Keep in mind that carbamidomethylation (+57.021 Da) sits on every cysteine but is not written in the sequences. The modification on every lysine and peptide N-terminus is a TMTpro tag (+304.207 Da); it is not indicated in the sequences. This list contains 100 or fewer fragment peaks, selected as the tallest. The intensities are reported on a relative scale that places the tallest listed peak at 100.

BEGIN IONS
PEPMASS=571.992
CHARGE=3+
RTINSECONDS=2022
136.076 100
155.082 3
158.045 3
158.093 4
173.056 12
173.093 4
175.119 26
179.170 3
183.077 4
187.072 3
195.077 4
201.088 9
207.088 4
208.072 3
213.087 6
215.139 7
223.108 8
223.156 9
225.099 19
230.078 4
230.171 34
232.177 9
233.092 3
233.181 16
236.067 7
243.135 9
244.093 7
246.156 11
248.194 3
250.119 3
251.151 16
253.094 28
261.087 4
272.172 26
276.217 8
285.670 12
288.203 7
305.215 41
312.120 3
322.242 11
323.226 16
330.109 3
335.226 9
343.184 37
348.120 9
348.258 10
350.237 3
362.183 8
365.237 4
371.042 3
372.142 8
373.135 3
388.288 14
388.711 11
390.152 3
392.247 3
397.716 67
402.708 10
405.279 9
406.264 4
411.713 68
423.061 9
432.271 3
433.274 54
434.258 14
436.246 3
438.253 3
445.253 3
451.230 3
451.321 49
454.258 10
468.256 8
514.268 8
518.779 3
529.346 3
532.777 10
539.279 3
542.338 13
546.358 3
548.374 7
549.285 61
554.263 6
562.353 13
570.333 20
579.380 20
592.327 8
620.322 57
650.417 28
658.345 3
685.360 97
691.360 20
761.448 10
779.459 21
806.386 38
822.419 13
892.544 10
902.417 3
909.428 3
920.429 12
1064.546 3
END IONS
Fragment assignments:
ion	m/z
y1	451.32
y2	579.38
y3	650.42
y4	779.46
y5	892.54
b1	433.27
b2	570.33
b2++	285.67
b3	685.36
b3++	343.18
b4	822.42
b4++	411.71
b5++	468.26
b6	1064.55
b6++	532.78
y2-NH3	562.35
y4-H2O	761.45
b4-H2O++	402.71
a1	405.28
a2	542.34
internal HDH	390.15
internal HLEA	451.23
cleaved tag	305.22
Peptide call: QHDHLEAQK
Estimated confidence: 99%
Mods: only the fixed ones | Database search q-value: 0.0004 | Protein match: Nucleobindin-2 (Nucb2, Q9JI85) | Location: 378-386 | Observed mass: 1712.954 Da | Order not fixed by the main ion series: none

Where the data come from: The sample analysed here came from Rattus norvegicus. Sample details: material: whole brain. Peptides were generated by digestion with trypsin. MS2 spectra: HCD, acquired on Orbitrap Fusion.